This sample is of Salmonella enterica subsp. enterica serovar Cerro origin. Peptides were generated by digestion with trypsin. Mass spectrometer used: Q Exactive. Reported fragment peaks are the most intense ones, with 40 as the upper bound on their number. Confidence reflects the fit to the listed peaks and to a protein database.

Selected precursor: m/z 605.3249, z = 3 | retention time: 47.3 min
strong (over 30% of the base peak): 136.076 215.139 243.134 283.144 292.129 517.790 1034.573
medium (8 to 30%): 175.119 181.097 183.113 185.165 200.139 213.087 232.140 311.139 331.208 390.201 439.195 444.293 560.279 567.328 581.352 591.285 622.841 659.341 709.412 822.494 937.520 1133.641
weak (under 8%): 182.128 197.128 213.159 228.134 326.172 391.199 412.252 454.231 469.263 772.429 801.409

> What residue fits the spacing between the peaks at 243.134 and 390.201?
Difference 147.067, in line with phenylalanine (F) (residue mass 147.068).

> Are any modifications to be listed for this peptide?
None to report.

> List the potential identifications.
LEFYQVPDLQHIVGR (0.99)

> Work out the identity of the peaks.
y1	175.119
y2	232.140
y3	331.208
y4	444.293
y5	581.352
y6	709.412
y7	822.494
y8	937.520
y8(2+)	469.263
y9	1034.573
y9(2+)	517.790
y10	1133.641
y10(2+)	567.328
b2	243.134
b3	390.201
y11-17(2+)	622.841
a2	215.139
internal IV-28	185.165
internal VP	197.128
internal QV-28	200.139
internal PD	213.087
internal IV	213.159
internal QV	228.134
internal FY-28	283.144
internal YQ	292.129
internal FY	311.139
internal PDL	326.172
internal YQV	391.199
internal FYQ	439.195
internal PDLQ	454.231
internal PDLQH	591.285
immonium Y	136.076

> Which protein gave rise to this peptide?
Holliday junction branch migration complex subunit RuvB (ruvB, P66755, Salmonella typhimurium), residues 181 to 195 (not unique: other genes encoding it, 1).

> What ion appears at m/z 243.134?
m/z 243.134, ion b2, the first 2 residues (LE), charge 1+.

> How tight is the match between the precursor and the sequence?
A theoretical m/z of 605.3247 puts the error at +0.3 ppm.

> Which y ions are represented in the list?
y1, y2, y3, y4, y5, y6, y7, y8, y9 and y10.